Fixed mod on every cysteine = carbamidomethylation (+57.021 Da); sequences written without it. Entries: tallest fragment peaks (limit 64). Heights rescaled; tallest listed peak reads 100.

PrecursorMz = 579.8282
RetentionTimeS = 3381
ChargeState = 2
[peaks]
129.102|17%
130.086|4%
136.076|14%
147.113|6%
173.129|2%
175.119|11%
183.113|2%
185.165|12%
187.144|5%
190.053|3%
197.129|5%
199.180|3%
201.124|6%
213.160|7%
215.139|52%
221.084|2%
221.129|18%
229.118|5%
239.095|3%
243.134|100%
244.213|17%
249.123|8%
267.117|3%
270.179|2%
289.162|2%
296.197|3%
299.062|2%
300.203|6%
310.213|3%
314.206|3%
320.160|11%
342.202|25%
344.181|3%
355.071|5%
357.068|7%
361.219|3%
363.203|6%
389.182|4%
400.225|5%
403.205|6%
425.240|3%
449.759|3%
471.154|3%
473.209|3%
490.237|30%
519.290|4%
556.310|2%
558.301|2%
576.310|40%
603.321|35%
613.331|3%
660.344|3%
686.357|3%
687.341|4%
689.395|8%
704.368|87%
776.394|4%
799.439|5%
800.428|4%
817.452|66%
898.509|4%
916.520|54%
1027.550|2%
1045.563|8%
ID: LEVLTLSNNR (0.99)
Mods: none
Chemical formula: C49H87N15O17
Precursor mass error: +1.2 ppm
Explained intensity: 70%
Bond coverage: 9 of 9
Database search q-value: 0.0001
Protein match: Leucine-rich repeat and death domain-containing protein 1 (EHI_024640, C4M0K6)
Position in protein: 63-72
Organism: Entamoeba histolytica
Observed mass: 1157.642 Da
Interpreted peaks: LS-CO internal (173.129); y1 (175.119); LS-H2O internal (183.113); VL-CO internal (185.165); LS internal (201.124); VL internal (213.160); a2 (215.139); EV internal (229.118); b2 (243.134); y2 (289.162); a3 (314.206); b3 (342.202); y7-H2O++ (400.225); y3 (403.205); y8-H2O++ (449.759); y4-NH3 (473.209); y4 (490.237); y5 (603.321); y6-H2O (686.357); y6-NH3 (687.341); y6 (704.368); y7-H2O (799.439); y7-NH3 (800.428); y7 (817.452); y8-H2O (898.509); y8 (916.520); y9-H2O (1027.550); y9 (1045.563)

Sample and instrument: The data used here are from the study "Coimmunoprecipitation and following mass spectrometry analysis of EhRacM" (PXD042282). The biological source of the sample is Entamoeba histolytica HM-1:IMSS. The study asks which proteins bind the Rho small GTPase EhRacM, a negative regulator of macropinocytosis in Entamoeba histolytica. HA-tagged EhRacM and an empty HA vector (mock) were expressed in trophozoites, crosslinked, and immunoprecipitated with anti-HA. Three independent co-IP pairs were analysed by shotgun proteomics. Sample conditions: strain: HM-1:IMSS; material: trophozoites; genotype: HA-EhRacM overexpression; treatment: DSP crosslinking; medium: BIS medium; extract: anti-HA co-immunoprecipitation eluate. The sample was digested using trypsin. Measured on Orbitrap Fusion Lumos.